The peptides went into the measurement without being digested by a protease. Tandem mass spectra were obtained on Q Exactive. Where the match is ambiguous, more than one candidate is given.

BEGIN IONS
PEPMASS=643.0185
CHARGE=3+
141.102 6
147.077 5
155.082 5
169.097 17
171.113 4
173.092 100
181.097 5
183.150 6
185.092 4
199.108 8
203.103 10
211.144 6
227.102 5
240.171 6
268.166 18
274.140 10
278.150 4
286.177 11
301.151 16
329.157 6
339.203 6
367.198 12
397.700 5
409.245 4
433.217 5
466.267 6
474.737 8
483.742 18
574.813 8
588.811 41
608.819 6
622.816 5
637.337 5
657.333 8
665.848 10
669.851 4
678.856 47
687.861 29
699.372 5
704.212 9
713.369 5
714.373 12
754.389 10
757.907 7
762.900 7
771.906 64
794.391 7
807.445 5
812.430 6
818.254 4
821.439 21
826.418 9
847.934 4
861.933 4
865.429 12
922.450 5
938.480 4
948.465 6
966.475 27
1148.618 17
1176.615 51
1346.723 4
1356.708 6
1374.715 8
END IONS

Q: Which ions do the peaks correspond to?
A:
int PA-CO	141.102
y2-H2O+	155.082
int PA	169.097
int AV	171.113
y2+	173.092
int TP-H2O	181.097
int PL-CO	183.150
int TP	199.108
int PL	211.144
y3-H2O+	268.166
y3+	286.177
b3+	329.157
int PTPA	367.198
b7++	397.700
int TPLP	409.245
b8++	433.217
int PTPAV	466.267
b9-H2O++	474.737
b9++	483.742
b11++	588.811
b12++	637.337
b6+	657.333
b13-H2O++	678.856
b13++	687.861
b15-H2O++	762.900
b15++	771.906
b7+	794.391
b16-H2O++	812.430
b16++	821.439
b8+	865.429
a9+	938.480
b9-H2O+	948.465
b9+	966.475
a11+	1148.618
b11+	1176.615
a13+	1346.723
b13-H2O+	1356.708
b13+	1374.715

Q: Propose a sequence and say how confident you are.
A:
  RGDLSQHATPLPTPAVLPG	firm

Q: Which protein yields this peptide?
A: Target of Myb1 membrane trafficking protein (Tom1, O88746, Mus musculus), residues 188 to 206.